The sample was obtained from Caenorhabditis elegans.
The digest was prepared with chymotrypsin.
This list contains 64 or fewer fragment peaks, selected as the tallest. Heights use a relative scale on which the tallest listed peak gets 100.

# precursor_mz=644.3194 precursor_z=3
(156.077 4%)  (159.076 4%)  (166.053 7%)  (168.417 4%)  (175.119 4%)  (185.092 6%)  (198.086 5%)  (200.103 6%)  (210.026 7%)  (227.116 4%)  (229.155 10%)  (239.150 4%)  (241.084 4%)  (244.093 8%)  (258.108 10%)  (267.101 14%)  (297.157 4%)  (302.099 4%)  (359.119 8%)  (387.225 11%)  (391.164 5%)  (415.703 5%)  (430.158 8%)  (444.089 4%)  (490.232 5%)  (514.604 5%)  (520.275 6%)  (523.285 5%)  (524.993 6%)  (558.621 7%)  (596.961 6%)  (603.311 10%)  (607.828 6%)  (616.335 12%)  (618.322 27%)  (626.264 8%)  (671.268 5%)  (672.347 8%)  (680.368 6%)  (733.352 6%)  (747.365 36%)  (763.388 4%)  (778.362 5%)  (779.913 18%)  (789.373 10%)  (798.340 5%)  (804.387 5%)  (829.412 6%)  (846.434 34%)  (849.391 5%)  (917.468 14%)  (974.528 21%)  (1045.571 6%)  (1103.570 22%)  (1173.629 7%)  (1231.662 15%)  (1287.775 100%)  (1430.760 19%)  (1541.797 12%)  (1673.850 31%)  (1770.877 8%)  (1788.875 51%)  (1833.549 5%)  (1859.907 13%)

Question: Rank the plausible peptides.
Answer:
* AADDQAQKEKVESRNEL [high, 99%]

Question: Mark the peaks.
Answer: [(1788.875, "y15"), (747.365, "y6"), (846.434, "y7"), (1673.850, "y14"), (618.322, "y5"), (1103.570, "y9"), (974.528, "y8"), (1430.760, "y12"), (779.913, "y13²⁺"), (1231.662, "y10"), (1859.907, "y16"), (616.335, "y10²⁺"), (1541.797, "y13-NH3"), (258.108, "b3"), (1770.877, "y15-H2O"), (430.158, "ADDQ internal"), (244.093, "DQ internal"), (359.119, "DDQ internal"), (558.621, "y14³⁺"), (607.828, "y10-NH3²⁺"), (829.412, "y7-NH3"), (200.103, "QA internal"), (596.961, "y15³⁺"), (680.368, "y11²⁺"), (302.099, "ADD internal")]